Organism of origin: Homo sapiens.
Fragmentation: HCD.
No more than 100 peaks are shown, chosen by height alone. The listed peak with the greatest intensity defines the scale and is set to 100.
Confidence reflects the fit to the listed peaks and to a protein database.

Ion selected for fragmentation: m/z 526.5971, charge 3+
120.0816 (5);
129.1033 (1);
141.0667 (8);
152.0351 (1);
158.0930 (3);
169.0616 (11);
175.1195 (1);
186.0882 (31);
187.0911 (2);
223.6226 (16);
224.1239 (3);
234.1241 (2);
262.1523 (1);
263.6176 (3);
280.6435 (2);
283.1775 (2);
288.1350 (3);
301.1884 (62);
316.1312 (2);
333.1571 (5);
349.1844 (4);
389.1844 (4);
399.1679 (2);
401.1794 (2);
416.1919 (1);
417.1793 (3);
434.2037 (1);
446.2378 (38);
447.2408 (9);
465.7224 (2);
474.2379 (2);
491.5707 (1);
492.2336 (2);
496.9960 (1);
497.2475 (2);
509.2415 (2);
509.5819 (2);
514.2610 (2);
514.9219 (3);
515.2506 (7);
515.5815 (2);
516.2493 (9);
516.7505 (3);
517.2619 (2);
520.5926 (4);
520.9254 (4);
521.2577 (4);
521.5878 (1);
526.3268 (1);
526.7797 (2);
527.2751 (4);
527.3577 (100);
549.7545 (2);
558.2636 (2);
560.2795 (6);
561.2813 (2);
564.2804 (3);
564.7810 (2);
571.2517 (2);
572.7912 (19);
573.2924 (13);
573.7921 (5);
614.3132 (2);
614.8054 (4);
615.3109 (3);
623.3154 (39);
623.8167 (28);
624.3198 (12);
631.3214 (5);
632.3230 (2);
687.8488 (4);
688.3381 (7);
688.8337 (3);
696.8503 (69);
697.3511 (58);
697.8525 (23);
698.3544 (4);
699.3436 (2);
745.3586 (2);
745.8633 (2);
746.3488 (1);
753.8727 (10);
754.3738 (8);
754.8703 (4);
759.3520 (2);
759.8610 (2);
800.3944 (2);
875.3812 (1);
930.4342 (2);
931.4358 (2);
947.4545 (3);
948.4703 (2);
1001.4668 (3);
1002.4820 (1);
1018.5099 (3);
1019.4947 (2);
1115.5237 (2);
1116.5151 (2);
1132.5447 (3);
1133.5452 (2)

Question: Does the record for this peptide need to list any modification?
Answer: None.

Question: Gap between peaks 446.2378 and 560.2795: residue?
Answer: The observed gap, 114.0417, agrees with the residue mass of asparagine (N), 114.0429.

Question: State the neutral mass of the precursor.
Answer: Result 1576.769 Da; calc: (m/z − 1.00728) × 3.

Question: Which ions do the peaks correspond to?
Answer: 120.0816: Imm-F, 158.0930: a2, 169.0616: b2-NH3, 175.1195: y1, 186.0882: b2, 187.0911: b2 iso1, 223.6226: y4++, 224.1239: y4++ iso1, 262.1523: y2, 280.6435: y5++, 316.1312: b3-NH3, 333.1571: b3, 349.1844: y3, 401.1794: RED internal, 416.1919: b4-H2O, 417.1793: b4-NH3, 434.2037: b4, 446.2378: y4, 447.2408: y4 iso1, 465.7224: b8-NH3++, 474.2379: b8++, 514.2610: IRED internal, 516.2493: y9++, 516.7505: y9++ iso1, 520.5926: prec-H2O+++, 520.9254: prec-NH3+++, 521.2577: prec-NH3+++ iso1, 521.5878: prec-NH3+++ iso2, 558.2636: b10-NH3++, 560.2795: y5, 561.2813: y5 iso1, 564.2804: y10-NH3++, 564.7810: y10-NH3++ iso1, 572.7912: y10++, 573.2924: y10++ iso1, 573.7921: y10++ iso2, 614.3132: y11-H2O++, 614.8054: y11-NH3++, 615.3109: y11-NH3++ iso1, 623.3154: y11++, 623.8167: y11++ iso1, 624.3198: y11++ iso2, 631.3214: y6, 632.3230: y6 iso1, 687.8488: y12-H2O++, 688.3381: y12-NH3++, 688.8337: y12-NH3++ iso1, 696.8503: y12++, 697.3511: y12++ iso1, 697.8525: y12++ iso2, 698.3544: y12++ iso3, 745.3586: y13-NH3++, 745.8633: y13-NH3++ iso1, 746.3488: y7, 753.8727: y13++, 754.3738: y13++ iso1, 754.8703: y13++ iso2, 875.3812: y8, 930.4342: b8-NH3, 931.4358: b8-NH3 iso1, 947.4545: b8, 1001.4668: b9-NH3, 1115.5237: b10-NH3, 1132.5447: b10, 1133.5452: b10 iso1

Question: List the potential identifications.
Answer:
* ANFTIREDANPSSR, probability 0.99